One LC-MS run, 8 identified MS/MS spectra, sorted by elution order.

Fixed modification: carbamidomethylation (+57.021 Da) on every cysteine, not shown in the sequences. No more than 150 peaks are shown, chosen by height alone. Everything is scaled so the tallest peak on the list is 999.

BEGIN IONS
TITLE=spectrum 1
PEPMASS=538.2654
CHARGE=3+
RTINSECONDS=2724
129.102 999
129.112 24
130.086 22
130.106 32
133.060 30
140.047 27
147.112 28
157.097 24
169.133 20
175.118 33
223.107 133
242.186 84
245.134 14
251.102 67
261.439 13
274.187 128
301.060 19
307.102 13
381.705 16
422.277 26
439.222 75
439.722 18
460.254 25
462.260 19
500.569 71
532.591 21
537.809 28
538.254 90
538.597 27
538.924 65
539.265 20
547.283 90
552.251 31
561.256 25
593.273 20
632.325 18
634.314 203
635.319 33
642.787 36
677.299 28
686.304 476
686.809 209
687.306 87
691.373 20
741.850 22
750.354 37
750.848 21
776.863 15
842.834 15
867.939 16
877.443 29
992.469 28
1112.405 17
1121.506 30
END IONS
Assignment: LKSYEDDKSSGEVR
Confidence: very strong, 99%
Peaks accounted for: {"129.112": "immonium R", "175.118": "y_1", "223.107": "internal SY-CO", "242.186": "b_2", "251.102": "internal SY", "274.187": "y_2", "381.705": "y_7²⁺", "439.222": "y_8²⁺", "439.722": "y_8²⁺ 13C", "460.254": "y_4", "500.569": "y_13³⁺", "532.591": "precursor-NH3³⁺", "547.283": "y_5", "552.251": "y_10-H2O²⁺", "561.256": "y_10²⁺", "634.314": "y_6", "635.319": "y_6 13C", "642.787": "y_11²⁺", "677.299": "y_12-H2O²⁺", "686.304": "y_12²⁺", "686.809": "y_12²⁺ 13C", "687.306": "y_12²⁺ 13C2", "750.354": "y_13²⁺", "877.443": "y_8", "992.469": "y_9", "1121.506": "y_10"}

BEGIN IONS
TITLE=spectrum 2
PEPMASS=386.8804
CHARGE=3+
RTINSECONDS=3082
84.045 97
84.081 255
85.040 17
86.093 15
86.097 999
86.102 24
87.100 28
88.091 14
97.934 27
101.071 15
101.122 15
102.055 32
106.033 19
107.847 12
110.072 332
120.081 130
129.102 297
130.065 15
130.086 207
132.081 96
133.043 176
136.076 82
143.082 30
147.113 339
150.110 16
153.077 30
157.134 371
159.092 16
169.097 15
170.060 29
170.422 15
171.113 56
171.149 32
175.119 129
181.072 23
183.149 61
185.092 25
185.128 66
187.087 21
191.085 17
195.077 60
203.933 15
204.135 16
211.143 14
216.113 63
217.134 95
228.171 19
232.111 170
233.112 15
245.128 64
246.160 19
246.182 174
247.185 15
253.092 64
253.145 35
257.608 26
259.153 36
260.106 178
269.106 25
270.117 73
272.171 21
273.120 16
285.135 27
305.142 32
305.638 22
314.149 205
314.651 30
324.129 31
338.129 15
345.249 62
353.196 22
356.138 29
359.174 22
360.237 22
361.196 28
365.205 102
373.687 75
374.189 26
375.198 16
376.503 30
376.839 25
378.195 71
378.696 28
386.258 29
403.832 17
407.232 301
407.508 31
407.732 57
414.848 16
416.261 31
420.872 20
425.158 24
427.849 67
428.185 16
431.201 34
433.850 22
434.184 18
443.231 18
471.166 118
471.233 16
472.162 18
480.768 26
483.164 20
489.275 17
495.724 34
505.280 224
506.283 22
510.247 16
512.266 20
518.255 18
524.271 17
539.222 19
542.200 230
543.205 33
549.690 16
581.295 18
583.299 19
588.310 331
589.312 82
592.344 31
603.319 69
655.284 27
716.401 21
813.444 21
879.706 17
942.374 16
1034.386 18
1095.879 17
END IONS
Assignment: TPFPINEGKR
Confidence: very strong, 99%
Peaks accounted for: {"84.045": "immonium E-H2O", "84.081": "immonium K-NH3", "86.097": "immonium L/I", "87.100": "immonium L/I 13C", "102.055": "immonium E", "120.081": "immonium F", "171.113": "a_2", "175.119": "y_1", "353.196": "y_9³⁺", "360.237": "y_3", "407.232": "y_7²⁺", "407.732": "y_7²⁺ 13C", "443.231": "b_4", "480.768": "y_8²⁺", "489.275": "y_4", "603.319": "y_5", "716.401": "y_6", "813.444": "y_7"}

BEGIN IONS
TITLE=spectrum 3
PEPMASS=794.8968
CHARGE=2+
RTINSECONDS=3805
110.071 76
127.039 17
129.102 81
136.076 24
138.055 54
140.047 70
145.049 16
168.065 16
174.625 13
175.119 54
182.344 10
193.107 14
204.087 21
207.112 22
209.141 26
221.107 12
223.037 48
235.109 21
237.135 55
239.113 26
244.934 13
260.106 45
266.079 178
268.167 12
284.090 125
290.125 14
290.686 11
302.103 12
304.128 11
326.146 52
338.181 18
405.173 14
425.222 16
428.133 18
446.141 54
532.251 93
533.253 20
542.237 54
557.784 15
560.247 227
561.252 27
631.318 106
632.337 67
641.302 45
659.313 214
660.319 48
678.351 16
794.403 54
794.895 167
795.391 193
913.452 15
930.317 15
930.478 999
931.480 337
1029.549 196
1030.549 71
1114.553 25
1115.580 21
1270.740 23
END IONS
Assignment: YASTHVPNSPFNVR
Confidence: strong, 90%
Peaks accounted for: {"110.071": "immonium H", "136.076": "immonium Y", "175.119": "y_1", "207.112": "a_2", "209.141": "internal HV-CO", "235.109": "b_2", "237.135": "internal HV", "239.113": "internal TH", "304.128": "b_3-H2O", "326.146": "internal STH", "338.181": "internal THV", "405.173": "b_4-H2O", "532.251": "a_5", "533.253": "a_5 13C", "542.237": "b_5-H2O", "560.247": "b_5", "561.252": "b_5 13C", "631.318": "a_6", "641.302": "b_6-H2O", "659.313": "b_6", "660.319": "b_6 13C", "794.895": "precursor²⁺", "795.391": "precursor²⁺ 13C", "913.452": "y_8-NH3", "930.478": "y_8", "931.480": "y_8 13C", "1029.549": "y_9", "1030.549": "y_9 13C"}

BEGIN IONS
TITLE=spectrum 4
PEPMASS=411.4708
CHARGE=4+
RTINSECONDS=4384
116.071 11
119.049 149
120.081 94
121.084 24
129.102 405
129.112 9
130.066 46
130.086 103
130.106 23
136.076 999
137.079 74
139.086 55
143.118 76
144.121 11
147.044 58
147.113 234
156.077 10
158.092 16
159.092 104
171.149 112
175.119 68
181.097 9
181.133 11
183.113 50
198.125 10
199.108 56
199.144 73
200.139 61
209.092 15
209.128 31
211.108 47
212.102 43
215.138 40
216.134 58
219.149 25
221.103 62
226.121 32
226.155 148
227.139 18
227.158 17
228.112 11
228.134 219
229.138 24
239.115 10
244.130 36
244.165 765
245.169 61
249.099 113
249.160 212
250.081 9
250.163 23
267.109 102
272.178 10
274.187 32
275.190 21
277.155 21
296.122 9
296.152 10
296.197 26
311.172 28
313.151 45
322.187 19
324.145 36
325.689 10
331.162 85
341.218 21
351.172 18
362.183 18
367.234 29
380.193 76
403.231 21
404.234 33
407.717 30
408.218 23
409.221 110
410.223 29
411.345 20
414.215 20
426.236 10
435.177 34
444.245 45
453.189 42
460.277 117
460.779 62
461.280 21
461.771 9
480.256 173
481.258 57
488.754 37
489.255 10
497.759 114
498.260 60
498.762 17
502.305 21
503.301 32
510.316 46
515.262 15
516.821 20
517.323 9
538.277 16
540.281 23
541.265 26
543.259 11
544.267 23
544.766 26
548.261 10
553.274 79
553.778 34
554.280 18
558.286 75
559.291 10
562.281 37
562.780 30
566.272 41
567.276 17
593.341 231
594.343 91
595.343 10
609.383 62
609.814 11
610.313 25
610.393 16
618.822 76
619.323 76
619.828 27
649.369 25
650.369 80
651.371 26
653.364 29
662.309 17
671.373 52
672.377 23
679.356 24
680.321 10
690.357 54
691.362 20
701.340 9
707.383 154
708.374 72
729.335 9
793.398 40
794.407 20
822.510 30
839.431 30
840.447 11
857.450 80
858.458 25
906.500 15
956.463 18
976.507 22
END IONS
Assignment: YLEHWLNLSKDPK
Confidence: strong, 90%
Peaks accounted for: {"129.102": "y_1-H2O", "130.086": "y_1-NH3", "136.076": "immonium Y", "137.079": "immonium Y 13C", "147.113": "y_1", "159.092": "immonium W", "226.155": "y_2-H2O", "227.139": "y_2-NH3", "227.158": "y_2-H2O 13C", "244.165": "y_2", "245.169": "y_2 13C", "249.160": "a_2", "250.163": "a_2 13C", "277.155": "b_2", "313.151": "internal SKD-H2O", "331.162": "internal SKD", "341.218": "internal LNL", "362.183": "internal LEH-H2O", "380.193": "internal LEH", "414.215": "internal WLN", "435.177": "internal EHW-H2O", "444.245": "internal LSKD", "453.189": "internal EHW", "515.262": "a_4", "543.259": "b_4", "566.272": "internal LEHW", "567.276": "internal LEHW 13C", "701.340": "a_5", "729.335": "b_5", "956.463": "b_7"}

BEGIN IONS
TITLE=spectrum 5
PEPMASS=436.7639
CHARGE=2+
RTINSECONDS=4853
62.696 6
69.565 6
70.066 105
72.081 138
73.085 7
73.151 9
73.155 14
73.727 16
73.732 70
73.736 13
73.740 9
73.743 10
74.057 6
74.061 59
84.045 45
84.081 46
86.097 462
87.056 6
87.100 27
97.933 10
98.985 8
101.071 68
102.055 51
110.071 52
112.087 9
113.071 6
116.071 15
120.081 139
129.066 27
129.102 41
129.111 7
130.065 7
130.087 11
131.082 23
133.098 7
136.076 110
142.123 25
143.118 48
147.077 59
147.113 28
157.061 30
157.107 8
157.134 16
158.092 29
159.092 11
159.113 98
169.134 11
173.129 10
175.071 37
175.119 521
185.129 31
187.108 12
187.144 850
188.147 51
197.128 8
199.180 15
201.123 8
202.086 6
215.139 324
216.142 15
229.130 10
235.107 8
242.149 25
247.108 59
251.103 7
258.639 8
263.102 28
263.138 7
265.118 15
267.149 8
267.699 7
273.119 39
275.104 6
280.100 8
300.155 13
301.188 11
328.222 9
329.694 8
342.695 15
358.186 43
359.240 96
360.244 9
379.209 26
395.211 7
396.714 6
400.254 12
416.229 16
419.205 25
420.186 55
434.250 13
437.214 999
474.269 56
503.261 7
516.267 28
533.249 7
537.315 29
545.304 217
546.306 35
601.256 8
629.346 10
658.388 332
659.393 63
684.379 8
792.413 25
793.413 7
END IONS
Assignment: TLLADLAR
Confidence: very strong, 98%
Peaks accounted for: {"74.061": "a_1", "86.097": "immonium L/I", "87.100": "immonium L/I 13C", "112.087": "immonium R-NH3", "157.107": "y_1-H2O", "157.134": "internal LA-CO", "158.092": "y_1-NH3", "175.119": "y_1", "185.129": "internal LA", "187.144": "a_2", "188.147": "a_2 13C", "197.128": "b_2-H2O", "215.139": "b_2", "216.142": "b_2 13C", "229.130": "y_2-NH3", "300.155": "internal LAD", "328.222": "b_3", "329.694": "y_6²⁺", "359.240": "y_3", "360.244": "y_3 13C", "474.269": "y_4", "545.304": "y_5", "546.306": "y_5 13C", "658.388": "y_6", "659.393": "y_6 13C"}

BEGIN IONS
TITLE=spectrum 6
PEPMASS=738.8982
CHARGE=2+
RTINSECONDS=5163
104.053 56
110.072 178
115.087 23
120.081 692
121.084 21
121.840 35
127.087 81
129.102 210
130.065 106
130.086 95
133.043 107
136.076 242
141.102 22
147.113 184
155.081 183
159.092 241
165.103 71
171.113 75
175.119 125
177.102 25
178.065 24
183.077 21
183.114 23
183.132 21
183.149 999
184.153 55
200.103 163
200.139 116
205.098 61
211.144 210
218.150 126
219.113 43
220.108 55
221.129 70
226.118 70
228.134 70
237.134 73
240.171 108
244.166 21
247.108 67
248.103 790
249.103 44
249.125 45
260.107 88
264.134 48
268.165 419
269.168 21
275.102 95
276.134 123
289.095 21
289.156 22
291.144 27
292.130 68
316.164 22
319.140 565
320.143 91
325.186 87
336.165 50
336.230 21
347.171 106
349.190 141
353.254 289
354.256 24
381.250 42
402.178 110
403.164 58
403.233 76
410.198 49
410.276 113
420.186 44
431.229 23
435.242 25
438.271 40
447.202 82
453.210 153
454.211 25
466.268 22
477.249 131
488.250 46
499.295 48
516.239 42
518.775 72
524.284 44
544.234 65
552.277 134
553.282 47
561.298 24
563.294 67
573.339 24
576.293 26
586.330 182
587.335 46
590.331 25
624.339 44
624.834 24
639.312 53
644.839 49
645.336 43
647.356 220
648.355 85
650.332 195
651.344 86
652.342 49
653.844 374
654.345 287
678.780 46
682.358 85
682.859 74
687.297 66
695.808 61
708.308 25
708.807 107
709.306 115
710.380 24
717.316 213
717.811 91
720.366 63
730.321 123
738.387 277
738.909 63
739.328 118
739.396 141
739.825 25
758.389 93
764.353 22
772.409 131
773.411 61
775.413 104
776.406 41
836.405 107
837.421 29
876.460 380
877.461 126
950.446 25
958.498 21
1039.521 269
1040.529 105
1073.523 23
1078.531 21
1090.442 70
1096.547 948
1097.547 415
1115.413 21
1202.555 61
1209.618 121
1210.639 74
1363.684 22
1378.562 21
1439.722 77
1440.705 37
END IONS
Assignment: LGPIGYTQGLQMAK
Confidence: very strong, 99%
Peaks accounted for: {"104.053": "immonium M", "129.102": "y_1-H2O", "130.086": "y_1-NH3", "136.076": "immonium Y", "147.113": "y_1", "171.113": "b_2", "200.139": "y_2-H2O", "218.150": "y_2", "240.171": "a_3", "268.165": "b_3", "269.168": "b_3 13C", "325.186": "internal GPIG", "349.190": "y_3", "353.254": "a_4", "354.256": "a_4 13C", "381.250": "b_4", "410.276": "a_5", "431.229": "internal PIGY", "438.271": "b_5", "477.249": "y_4", "590.331": "y_5", "644.839": "y_12-H2O²⁺", "645.336": "y_12-H2O²⁺ 13C", "647.356": "y_6", "648.355": "y_6 13C", "653.844": "y_12²⁺", "654.345": "y_12²⁺ 13C", "682.358": "y_13²⁺", "682.859": "y_13²⁺ 13C", "758.389": "y_7-NH3", "775.413": "y_7", "876.460": "y_8", "877.461": "y_8 13C", "1039.521": "y_9", "1040.529": "y_9 13C", "1078.531": "y_10-H2O", "1096.547": "y_10", "1097.547": "y_10 13C"}

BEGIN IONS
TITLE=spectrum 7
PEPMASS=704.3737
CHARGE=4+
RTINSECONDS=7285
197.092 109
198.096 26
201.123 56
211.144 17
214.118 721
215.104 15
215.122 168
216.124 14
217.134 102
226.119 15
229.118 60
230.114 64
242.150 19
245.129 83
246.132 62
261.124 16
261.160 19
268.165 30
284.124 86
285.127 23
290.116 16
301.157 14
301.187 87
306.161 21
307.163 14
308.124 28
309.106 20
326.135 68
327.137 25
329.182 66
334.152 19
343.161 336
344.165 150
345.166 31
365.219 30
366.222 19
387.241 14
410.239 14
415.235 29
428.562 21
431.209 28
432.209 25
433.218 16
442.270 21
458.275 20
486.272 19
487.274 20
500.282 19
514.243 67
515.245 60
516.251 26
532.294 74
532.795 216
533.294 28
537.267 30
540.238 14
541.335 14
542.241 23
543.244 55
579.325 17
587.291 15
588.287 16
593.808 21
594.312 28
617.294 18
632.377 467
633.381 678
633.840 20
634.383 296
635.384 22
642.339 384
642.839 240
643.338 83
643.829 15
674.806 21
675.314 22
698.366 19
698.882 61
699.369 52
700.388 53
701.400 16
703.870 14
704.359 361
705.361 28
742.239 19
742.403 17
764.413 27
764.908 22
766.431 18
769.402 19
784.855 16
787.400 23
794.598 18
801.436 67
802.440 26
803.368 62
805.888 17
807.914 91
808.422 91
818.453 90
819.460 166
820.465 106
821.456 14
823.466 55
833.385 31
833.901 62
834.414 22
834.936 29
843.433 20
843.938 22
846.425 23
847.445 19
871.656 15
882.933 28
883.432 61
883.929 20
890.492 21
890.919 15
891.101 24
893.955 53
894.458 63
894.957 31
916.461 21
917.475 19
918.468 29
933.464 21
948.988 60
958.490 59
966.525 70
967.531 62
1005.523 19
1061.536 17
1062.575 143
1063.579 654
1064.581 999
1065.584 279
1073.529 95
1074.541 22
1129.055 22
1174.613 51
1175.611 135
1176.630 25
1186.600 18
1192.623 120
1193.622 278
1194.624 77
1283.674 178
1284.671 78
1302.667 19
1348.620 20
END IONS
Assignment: TAGVIVDMLQTASMIPLSGDSSHSLKR
Confidence: strong, 90%
Peaks accounted for: {"230.114": "b_3", "301.187": "a_4", "329.182": "b_4", "428.562": "y_12³⁺", "442.270": "b_5", "537.267": "y_10²⁺", "541.335": "b_6", "593.808": "y_11²⁺", "594.312": "y_11²⁺ 13C", "642.339": "y_12²⁺", "642.839": "y_12²⁺ 13C", "643.338": "y_12²⁺ 13C2", "698.882": "y_13²⁺", "764.413": "y_14²⁺", "769.402": "b_8-H2O", "787.400": "b_8", "807.914": "y_15²⁺", "808.422": "y_15²⁺ 13C", "843.433": "y_16²⁺", "843.938": "y_16²⁺ 13C", "893.955": "y_17²⁺", "894.458": "y_17²⁺ 13C", "894.957": "y_17²⁺ 13C2", "948.988": "y_18-H2O²⁺", "1005.523": "y_19-H2O²⁺", "1073.529": "y_10", "1074.541": "y_10 13C", "1129.055": "y_21-NH3²⁺", "1186.600": "y_11", "1283.674": "y_12", "1284.671": "y_12 13C"}

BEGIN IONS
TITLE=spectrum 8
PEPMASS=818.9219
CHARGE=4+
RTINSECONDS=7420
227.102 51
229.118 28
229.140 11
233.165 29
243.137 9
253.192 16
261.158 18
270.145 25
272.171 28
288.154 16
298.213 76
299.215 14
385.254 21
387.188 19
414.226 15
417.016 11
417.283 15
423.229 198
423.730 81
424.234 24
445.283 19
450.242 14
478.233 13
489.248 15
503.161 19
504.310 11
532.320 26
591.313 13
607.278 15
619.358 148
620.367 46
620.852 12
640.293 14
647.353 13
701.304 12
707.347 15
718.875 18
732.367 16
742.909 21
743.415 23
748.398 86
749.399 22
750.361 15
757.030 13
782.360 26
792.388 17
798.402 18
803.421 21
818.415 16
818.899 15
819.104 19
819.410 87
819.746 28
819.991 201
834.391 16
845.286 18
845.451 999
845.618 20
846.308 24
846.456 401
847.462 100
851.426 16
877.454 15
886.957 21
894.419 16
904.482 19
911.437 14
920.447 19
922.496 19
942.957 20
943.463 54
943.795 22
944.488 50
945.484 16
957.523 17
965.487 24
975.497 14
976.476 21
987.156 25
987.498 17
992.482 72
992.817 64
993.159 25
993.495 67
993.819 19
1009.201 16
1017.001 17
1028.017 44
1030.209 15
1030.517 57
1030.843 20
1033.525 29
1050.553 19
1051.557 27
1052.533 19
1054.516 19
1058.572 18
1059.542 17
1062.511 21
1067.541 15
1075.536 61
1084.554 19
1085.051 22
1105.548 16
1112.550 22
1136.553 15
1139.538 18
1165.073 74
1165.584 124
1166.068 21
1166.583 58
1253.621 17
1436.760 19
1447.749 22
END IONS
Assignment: LAIFSDKFQTGLDLEFNKM(ox)NVPESFLPR
Confidence: very strong, 99%
Peaks accounted for: {"227.102": "internal PE", "229.118": "internal LD", "233.165": "internal IF-CO", "261.158": "internal IF", "272.171": "y_2", "298.213": "b_3", "299.215": "b_3 13C", "385.254": "y_3", "387.188": "internal TGLD", "414.226": "y_7-H2O²⁺", "417.283": "a_4", "423.229": "y_7²⁺", "423.730": "y_7²⁺ 13C", "424.234": "y_7²⁺ 13C2", "445.283": "b_4", "478.233": "internal FSDK", "489.248": "internal KM(ox)NV", "532.320": "b_5", "619.358": "y_5", "718.875": "b_13²⁺", "748.398": "y_6", "749.399": "y_6 13C", "845.451": "y_7", "846.456": "y_7 13C", "847.462": "y_7 13C2", "904.482": "b_8-H2O", "922.496": "b_8", "943.463": "y_24³⁺", "943.795": "y_24³⁺ 13C", "944.488": "y_16-CH4SO²⁺", "976.476": "y_16²⁺", "992.482": "y_25³⁺", "992.817": "y_25³⁺ 13C", "993.159": "y_25³⁺ 13C2", "993.495": "y_25³⁺ 13C3", "1033.525": "b_27³⁺", "1050.553": "b_9", "1052.533": "y_18-H2O²⁺", "1058.572": "y_9", "1165.073": "b_20²⁺", "1165.584": "b_20²⁺ 13C", "1436.760": "b_13", "1447.749": "y_12"}

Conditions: The sample is from Nematostella vectensis. Digested with trypsin. How were the spectra acquired? On Q Exactive, using HCD.